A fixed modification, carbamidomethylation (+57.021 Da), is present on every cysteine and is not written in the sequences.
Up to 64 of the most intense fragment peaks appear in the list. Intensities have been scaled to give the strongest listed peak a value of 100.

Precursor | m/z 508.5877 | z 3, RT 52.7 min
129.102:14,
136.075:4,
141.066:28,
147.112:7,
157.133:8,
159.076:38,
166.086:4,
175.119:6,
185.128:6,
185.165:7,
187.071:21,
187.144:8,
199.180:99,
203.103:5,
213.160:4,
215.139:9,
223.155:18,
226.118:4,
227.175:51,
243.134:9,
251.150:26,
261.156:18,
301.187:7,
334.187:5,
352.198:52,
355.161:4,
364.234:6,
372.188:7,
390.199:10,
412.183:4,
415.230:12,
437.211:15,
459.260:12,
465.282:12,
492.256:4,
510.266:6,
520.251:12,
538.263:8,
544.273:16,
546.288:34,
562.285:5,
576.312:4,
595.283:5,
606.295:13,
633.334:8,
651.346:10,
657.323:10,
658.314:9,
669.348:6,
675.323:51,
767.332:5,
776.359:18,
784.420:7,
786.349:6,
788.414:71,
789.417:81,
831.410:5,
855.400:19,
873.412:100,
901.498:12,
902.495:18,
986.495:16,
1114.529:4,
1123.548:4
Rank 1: GETIHIPTMENGPK
ID confidence: almost certain
Molecular formula: C65H106N18O22S; Calculated monoisotopic mass: 1522.7450 Da; Precursor mass error: -2.4 ppm; Bonds covered: 9 of 13; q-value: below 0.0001; Protein match: Branched-chain-amino-acid aminotransferase, cytosolic (BCAT1, P54687)
Ion assignments: 873.412 -> y8; 352.198 -> internal-TIH; 159.076 -> a2; 187.071 -> b2; 855.400 -> y8-18; 776.359 -> y7; 986.495 -> y9; 544.273 -> y5; 437.211 -> y8^2+; 129.102 -> y1-18; 465.282 -> internal-TIHI; 520.251 -> b5-18; 415.230 -> y4; 651.346 -> b6; 538.263 -> b5; 633.334 -> b6-18; 301.187 -> y3; 147.112 -> y1; 510.266 -> a5; 364.234 -> internal-IHI; 669.348 -> y12^2+; 562.285 -> y10^2+; 334.187 -> internal-TIH-18; 1123.548 -> y10
Looks chimeric with: LLLEGVENK [z=2] - 227.175 -> b2; 261.156 -> y2; 390.199 -> y3; 546.288 -> y5; 788.414 -> y7; 901.498 -> y8

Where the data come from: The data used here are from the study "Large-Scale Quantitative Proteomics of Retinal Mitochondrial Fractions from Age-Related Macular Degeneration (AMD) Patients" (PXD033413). The sample analysed here came from Homo sapiens. The sample: material: retinal pigment epithelium, organelle-enriched fraction; clinical group: early AMD (Minnesota Grading System stage 2). The peptides come from proteins digested with trypsin. The mass spectrometer used for acquisition was Orbitrap Fusion Lumos.